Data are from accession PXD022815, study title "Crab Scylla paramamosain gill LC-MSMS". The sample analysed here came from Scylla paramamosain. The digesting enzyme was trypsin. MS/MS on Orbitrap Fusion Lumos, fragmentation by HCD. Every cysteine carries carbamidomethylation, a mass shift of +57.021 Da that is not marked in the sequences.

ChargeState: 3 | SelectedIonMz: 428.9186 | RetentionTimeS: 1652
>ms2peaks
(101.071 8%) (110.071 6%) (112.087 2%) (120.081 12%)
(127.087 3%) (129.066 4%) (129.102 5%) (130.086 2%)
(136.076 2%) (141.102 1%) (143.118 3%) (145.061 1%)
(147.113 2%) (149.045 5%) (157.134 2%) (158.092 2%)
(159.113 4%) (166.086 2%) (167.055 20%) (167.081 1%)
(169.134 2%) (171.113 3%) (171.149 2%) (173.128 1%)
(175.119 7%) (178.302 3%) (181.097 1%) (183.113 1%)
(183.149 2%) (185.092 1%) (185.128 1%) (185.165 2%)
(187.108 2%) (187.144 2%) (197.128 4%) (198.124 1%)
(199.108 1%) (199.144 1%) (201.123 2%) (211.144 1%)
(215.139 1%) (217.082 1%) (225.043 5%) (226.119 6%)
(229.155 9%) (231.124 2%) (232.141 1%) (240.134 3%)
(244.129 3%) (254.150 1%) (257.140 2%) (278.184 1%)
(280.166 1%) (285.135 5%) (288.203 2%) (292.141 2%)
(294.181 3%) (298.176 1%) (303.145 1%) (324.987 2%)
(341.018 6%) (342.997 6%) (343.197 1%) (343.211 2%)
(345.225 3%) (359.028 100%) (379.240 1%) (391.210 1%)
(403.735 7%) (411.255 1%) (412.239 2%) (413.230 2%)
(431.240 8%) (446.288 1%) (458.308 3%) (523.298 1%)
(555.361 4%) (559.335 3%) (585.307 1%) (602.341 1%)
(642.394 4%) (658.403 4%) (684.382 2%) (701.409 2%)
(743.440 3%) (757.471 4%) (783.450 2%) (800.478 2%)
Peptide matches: unknown